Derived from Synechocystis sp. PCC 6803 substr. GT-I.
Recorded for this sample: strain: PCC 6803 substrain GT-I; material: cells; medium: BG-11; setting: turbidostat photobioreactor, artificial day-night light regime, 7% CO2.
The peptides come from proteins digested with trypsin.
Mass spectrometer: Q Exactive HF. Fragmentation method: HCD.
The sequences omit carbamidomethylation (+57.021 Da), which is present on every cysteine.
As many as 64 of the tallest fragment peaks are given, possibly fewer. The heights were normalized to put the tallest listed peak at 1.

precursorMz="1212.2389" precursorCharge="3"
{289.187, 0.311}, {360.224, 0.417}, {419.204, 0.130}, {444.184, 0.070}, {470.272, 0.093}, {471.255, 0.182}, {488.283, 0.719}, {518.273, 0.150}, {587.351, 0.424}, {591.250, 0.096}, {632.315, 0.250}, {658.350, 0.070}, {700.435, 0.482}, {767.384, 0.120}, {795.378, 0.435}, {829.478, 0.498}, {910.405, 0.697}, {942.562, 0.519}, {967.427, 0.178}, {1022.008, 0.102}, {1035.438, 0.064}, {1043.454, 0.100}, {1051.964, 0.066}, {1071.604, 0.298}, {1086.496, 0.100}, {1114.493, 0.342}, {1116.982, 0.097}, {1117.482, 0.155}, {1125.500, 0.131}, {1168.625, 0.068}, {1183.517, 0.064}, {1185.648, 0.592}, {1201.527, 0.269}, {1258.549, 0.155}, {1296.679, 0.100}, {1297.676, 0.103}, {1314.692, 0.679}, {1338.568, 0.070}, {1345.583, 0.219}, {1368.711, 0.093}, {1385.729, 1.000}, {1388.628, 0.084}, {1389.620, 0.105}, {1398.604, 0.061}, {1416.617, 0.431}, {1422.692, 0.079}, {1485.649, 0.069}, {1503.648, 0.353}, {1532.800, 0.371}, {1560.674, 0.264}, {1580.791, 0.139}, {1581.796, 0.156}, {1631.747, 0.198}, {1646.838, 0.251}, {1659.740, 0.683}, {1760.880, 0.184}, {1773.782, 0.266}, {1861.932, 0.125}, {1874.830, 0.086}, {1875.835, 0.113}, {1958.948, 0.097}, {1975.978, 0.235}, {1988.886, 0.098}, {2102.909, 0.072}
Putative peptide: FDRVNYN(+0.98)GFSGSASGVNTNNFAENELELVQAAAK
Confidence: 99%
Lower-ranked matches: nothing close
Calculated monoisotopic mass: 3633.6972 Da
Explained intensity: 95%
Bond coverage: 29 of 33
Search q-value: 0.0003
From protein: Photosystem I reaction center subunit IV (psaE, P12975)
Protein positions: 41-74
Stretches of unproven order: F1-R3, A32-K34
Identified fragments:
- y3+, 289.187
- y4+, 360.224
- b3+, 419.204
- internal NTNN, 444.184
- y5-NH3+, 471.255
- y5+, 488.283
- b4+, 518.273
- y6+, 587.351
- b5+, 632.315
- y7+, 700.435
- a6+, 767.384
- b6+, 795.378
- y8+, 829.478
- b7+, 910.405
- y9+, 942.562
- b8+, 967.427
- b20-NH3++, 1043.454
- b20++, 1051.964
- y10+, 1071.604
- a9+, 1086.496
- b9+, 1114.493
- b21-NH3++, 1116.982
- b21-NH3++ isotope, 1117.482
- b21++, 1125.500
- y11-NH3+, 1168.625
- b10-H2O+, 1183.517
- y11+, 1185.648
- b10+, 1201.527
- b11+, 1258.549
- y12-H2O+, 1296.679
- y12-H2O+ isotope, 1297.676
- y12+, 1314.692
- b25-NH3++, 1338.568
- b12+, 1345.583
- y13-NH3+, 1368.711
- y13+, 1385.729
- a13+, 1388.628
- a13+ isotope, 1389.620
- b13-H2O+, 1398.604
- b13+, 1416.617
- b14-H2O+, 1485.649
- b14+, 1503.648
- y14+, 1532.800
- b15+, 1560.674
- a16+, 1631.747
- y15+, 1646.838
- b16+, 1659.740
- y16+, 1760.880
- b17+, 1773.782
- y17+, 1861.932
- b18+, 1874.830
- b18+ isotope, 1875.835
- y18-NH3+, 1958.948
- y18+, 1975.978
- b19+, 1988.886
- b20+, 2102.909